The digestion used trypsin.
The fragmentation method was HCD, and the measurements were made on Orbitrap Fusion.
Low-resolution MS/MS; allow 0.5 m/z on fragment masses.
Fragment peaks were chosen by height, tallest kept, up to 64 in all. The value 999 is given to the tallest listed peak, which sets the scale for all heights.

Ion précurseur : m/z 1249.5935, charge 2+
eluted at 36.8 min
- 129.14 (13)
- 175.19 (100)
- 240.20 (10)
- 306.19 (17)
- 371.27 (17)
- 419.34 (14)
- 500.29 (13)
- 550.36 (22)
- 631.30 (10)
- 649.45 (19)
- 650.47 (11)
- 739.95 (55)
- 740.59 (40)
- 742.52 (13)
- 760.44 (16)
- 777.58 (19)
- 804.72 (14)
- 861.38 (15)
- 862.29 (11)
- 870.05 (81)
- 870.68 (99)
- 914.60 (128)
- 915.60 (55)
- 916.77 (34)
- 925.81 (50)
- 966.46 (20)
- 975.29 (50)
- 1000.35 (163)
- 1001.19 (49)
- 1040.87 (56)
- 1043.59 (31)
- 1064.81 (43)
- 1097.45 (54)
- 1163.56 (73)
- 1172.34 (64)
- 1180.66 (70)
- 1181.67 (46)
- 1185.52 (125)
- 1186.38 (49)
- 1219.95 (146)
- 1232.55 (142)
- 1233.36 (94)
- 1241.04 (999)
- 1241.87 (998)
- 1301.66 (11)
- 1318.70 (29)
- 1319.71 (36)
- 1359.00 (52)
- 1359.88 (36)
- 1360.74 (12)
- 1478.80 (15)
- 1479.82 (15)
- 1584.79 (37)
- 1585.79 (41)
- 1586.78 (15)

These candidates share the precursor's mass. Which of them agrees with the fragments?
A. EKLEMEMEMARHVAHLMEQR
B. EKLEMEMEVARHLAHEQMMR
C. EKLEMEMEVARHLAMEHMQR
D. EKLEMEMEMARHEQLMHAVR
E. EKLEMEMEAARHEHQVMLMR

Option: E; peptide: EKLEMEMEAARHEHQVMLMR. Matched b and y ions per candidate: 12 for A, 15 for B, 13 for C, 12 for D and 27 for E.

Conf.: near certain
Peak identities: 175.19 [y1]; 306.19 [y2]; 419.34 [y3]; 550.36 [y4]; 649.45 [y5]; 914.60 [y7]; 1043.59 [y8]; 1180.66 [y9]; 739.95 [y12++]; 870.05 [y14++]; 1000.35 [y16++]; 1064.81 [y17++]; 1185.52 [y19++]; 1584.79 [b13]; 1163.56 [y9-NH3]; 1319.71 [y10-NH3]; 1241.04 [prec-H2O++]; 915.60 [y7 M+1]; 1181.67 [y9 M+1]; 1585.79 [b13 M+1]